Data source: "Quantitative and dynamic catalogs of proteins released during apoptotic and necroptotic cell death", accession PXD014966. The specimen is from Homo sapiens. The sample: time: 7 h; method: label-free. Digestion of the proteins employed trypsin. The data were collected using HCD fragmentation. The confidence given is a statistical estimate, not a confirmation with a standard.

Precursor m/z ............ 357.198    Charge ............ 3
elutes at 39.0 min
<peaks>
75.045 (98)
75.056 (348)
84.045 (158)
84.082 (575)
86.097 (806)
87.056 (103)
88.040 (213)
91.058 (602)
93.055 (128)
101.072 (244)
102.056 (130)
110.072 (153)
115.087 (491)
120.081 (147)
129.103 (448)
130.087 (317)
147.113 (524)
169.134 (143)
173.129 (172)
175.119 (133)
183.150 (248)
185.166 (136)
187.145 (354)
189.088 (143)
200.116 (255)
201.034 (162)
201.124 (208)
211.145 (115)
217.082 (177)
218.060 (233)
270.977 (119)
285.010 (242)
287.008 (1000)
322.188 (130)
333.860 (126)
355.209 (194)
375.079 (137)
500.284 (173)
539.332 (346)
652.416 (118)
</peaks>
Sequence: GC(+57.02)VTIAIHAK (99%)
Modified residues: carbamidomethylation on C2 | Monoisotopic mass: 1068.5750 Da | Intensity explained: 38% | Bonds covered: 5 of 9 | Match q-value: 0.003 | Species: Homo sapiens | Measured neutral mass: 1068.572 Da | Order taken from the database: G1-C2, V3-T4, A6-I7, H8-A9
Fragment annotation:
immonium K-NH3 84.082
immonium L/I 86.097
immonium H 110.072
y1-H2O 129.103
y1-NH3 130.087
y1 147.113
y2-NH3 201.124
b2 218.060
AIH internal 322.188
y3 355.209
y5 539.332
y6 652.416